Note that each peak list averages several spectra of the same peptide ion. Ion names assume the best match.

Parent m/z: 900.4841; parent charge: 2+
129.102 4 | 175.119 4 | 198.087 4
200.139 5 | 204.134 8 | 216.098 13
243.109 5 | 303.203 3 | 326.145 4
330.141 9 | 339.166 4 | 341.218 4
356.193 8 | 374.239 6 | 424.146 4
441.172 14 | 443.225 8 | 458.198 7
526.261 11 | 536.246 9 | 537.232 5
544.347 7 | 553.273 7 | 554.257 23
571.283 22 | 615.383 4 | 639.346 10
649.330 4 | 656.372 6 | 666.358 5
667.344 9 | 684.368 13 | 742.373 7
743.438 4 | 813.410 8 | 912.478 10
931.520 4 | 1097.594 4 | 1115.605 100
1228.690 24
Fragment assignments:
129.102  y1-H2O
198.087  b3-H2O
204.134  y2
216.098  b3
303.203  y3
326.145  b4-H2O
330.141  internal SQN
341.218  internal NII
356.193  internal QNI
374.239  y4
441.172  b5-NH3
443.225  internal SQNI
458.198  b5
553.273  b6-H2O
554.257  b6-NH3
571.283  b6
656.372  a7
666.358  b7-H2O
667.344  b7-NH3
684.368  b7
Candidate: GASQNIIPSSTGAAK(+43.01)AVGK
Est. probability: 0.90
Formula: C75H130N24O27
Theoretical neutral mass: 1798.9537 Da
Bond coverage: 7 of 18
Protein: Glyceraldehyde-3-phosphate dehydrogenase A (gapA, P0A9B2)
Location: 199-217
Organism: Escherichia coli
Residues the ladder does not order: G1-S3, Q4-N5, P8-K15, G18-K19

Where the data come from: The sample was sourced from Escherichia coli. The spectra were recorded with HCD fragmentation.